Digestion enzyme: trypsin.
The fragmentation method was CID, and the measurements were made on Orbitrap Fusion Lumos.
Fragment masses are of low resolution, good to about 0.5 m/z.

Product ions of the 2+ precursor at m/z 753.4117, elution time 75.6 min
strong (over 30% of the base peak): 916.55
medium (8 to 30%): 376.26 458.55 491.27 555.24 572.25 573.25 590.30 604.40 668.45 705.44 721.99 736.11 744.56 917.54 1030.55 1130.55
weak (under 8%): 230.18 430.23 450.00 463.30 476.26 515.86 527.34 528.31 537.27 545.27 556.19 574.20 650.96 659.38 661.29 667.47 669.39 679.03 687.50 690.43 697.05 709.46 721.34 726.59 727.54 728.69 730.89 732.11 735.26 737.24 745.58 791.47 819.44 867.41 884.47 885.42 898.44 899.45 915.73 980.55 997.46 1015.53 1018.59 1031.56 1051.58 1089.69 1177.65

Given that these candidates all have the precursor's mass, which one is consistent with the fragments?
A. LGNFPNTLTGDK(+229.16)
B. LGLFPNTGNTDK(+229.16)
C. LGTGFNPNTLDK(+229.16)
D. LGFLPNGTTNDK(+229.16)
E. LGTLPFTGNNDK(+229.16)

C fits best. A count of matched b and y ions gives 7 for A, 7 for B, 17 for C, 7 for D and 7 for E.

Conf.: 0.99
Matched peaks:
y1	376.26
y2	491.27
y3	604.40
y4	705.44
y5	819.44
y6	916.55
y7	1030.55
y7 2+	515.86
y8	1177.65
y10 2+	668.45
b5	476.26
b6	590.30
b10	1015.53
b11	1130.55
y6-H2O	898.44
y6-NH3	899.45
b6-H2O	572.25
b9-H2O	884.47
b9-NH3	885.42
b10-H2O	997.46
precursor-H2O 2+	744.56
y6 isotope	917.54
y7 isotope	1031.56